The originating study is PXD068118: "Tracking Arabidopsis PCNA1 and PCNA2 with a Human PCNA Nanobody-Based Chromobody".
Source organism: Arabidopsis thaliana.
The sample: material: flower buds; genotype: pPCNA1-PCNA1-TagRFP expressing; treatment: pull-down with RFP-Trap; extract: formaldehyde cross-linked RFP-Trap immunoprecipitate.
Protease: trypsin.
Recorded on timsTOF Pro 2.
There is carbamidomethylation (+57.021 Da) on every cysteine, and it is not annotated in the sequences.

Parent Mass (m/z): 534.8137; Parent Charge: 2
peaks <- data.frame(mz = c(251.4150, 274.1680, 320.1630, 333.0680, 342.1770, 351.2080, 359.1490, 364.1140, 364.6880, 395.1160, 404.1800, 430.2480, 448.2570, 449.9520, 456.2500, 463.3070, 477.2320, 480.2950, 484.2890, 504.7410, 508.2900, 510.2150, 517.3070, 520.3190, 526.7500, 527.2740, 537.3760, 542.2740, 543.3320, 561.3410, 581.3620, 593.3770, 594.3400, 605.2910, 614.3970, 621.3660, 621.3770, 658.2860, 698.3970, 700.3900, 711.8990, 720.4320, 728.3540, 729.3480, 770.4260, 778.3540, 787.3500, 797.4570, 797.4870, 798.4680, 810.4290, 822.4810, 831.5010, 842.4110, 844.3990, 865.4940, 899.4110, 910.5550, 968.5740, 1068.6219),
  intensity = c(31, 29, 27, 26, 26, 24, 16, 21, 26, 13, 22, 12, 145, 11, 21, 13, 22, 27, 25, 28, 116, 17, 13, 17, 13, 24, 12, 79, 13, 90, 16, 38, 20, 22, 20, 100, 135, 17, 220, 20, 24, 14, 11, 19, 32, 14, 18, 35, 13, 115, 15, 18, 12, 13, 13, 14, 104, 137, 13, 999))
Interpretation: TGIVHIPFGK
Certainty: confident
Mods: none; Monoisotopic mass: 1067.6128 Da; Mass error: +0.1 ppm; Share of listed intensity explained: 63%; Backbone bonds with an ion: 8 of 9
Assignments: 351.2080 (y3) | 430.2480 (y4-H2O) | 448.2570 (y4) | 463.3070 (int. IVHI) | 480.2950 (a5) | 484.2890 (y9^2) | 508.2900 (b5) | 561.3410 (y5) | 593.3770 (a6) | 621.3770 (b6) | 698.3970 (y6) | 797.4570 (y7) | 865.4940 (b8) | 910.5550 (y8) | 1068.6219 (p)